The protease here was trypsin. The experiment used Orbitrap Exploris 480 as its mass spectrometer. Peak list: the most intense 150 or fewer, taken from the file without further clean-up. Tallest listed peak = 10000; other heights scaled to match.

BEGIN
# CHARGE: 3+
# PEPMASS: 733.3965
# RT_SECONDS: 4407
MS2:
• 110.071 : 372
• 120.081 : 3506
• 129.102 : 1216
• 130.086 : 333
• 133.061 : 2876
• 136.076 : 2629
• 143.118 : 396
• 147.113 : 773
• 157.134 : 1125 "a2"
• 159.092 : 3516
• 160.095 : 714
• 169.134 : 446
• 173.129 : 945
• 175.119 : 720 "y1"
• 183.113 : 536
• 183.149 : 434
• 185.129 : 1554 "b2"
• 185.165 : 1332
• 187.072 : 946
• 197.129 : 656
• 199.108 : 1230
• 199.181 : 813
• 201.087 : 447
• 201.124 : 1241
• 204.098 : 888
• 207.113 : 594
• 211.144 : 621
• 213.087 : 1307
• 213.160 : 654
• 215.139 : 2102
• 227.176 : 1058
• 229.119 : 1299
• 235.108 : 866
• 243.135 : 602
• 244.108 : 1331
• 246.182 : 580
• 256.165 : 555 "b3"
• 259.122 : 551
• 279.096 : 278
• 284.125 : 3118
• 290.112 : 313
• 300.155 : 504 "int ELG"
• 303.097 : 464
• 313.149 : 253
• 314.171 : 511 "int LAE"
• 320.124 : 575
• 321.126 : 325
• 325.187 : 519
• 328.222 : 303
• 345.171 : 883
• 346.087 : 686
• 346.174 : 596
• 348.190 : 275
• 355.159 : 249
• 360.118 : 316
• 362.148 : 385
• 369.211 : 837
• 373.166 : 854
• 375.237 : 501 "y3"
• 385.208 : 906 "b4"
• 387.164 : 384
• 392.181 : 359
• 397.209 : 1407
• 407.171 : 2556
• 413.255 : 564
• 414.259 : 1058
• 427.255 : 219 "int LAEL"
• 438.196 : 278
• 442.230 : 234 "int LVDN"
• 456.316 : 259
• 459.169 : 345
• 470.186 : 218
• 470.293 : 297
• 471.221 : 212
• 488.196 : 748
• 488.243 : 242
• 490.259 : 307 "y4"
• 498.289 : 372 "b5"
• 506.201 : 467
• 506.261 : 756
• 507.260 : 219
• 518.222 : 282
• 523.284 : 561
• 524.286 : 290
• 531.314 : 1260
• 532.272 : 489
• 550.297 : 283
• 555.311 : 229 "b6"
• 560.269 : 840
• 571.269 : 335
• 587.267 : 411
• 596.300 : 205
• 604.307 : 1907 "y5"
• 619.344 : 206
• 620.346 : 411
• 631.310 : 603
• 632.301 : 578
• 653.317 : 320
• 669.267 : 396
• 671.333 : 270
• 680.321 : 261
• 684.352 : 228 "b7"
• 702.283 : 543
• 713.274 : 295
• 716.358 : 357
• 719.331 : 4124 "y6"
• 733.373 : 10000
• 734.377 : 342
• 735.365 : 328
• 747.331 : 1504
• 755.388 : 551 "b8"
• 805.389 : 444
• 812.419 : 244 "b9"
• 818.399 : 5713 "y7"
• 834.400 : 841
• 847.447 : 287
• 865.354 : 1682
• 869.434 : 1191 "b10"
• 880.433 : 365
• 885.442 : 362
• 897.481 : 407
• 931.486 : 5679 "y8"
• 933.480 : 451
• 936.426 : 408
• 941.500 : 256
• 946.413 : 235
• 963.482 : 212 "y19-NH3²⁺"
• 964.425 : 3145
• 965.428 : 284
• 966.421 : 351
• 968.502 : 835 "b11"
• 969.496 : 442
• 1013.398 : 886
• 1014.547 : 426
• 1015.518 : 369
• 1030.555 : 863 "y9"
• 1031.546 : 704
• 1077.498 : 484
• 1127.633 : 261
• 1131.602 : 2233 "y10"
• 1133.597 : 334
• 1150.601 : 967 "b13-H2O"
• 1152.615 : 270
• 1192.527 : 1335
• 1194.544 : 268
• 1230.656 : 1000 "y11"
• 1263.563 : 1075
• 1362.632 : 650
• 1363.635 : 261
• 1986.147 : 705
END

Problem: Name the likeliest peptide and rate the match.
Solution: ALAELGEAGGVVTVLVDNDISR (confidence 0.99)

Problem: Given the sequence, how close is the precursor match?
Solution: The deviation from the calculated m/z of 733.3936 is +3.9 ppm.

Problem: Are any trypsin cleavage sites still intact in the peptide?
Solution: Count: 0.

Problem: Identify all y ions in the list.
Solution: y1, y3, y4, y5, y6, y7, y8, y9, y10 and y11.